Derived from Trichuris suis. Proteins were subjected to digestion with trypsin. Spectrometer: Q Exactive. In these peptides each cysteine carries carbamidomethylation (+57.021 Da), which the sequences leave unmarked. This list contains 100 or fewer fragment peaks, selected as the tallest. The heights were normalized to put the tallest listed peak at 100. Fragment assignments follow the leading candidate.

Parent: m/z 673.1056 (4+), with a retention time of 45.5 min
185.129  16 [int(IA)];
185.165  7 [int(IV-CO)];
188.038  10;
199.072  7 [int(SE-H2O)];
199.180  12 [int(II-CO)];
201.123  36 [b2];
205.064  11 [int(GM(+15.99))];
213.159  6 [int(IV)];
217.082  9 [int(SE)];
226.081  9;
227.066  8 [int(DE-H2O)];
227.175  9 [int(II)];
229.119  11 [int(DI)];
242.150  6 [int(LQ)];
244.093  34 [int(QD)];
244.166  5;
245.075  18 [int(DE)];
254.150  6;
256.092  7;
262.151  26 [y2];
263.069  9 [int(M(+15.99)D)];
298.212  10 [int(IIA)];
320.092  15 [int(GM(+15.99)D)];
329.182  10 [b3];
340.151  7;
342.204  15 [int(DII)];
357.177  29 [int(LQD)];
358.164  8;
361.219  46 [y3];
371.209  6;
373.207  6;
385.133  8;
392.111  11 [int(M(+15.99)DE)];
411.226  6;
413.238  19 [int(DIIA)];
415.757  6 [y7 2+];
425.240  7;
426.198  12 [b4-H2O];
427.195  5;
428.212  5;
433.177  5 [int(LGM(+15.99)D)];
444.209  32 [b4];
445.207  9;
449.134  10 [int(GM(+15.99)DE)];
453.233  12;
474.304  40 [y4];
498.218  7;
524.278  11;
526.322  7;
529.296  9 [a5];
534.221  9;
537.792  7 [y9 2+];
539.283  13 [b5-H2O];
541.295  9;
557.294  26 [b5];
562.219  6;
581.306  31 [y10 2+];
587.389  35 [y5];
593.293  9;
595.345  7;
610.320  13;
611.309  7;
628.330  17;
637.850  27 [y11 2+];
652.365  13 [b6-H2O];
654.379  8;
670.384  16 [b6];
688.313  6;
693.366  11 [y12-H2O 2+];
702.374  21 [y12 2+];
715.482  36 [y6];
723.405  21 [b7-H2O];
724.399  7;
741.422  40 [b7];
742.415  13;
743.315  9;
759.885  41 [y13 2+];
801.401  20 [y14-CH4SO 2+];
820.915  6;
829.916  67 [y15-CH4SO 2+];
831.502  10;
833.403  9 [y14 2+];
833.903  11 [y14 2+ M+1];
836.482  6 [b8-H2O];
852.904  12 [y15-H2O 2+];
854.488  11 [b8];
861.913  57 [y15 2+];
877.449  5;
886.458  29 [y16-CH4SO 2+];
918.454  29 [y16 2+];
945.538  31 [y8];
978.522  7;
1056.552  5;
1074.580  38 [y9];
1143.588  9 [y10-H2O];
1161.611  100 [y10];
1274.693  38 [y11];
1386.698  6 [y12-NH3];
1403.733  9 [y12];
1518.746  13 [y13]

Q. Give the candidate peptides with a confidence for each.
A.
* SLQDIIAILGM(+15.99)DELSEDDKLIVSR [0.99]

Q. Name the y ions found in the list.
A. y2, y3, y4, y5, y6, y7, y8, y9, y10, y11, y12, y13, y14, y15 and y16.

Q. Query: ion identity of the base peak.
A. The peak at m/z 1161.611 is assigned to y10, which represents the last 10 residues (SEDDKLIVSR), charge 1+.

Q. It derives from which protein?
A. ATP synthase subunit beta (M514_04533, A0A085NIG7), residues 460 to 483; number of other genes with the same peptide: 1.

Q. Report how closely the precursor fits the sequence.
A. +1.5 ppm, based on a calculated m/z of 673.1046.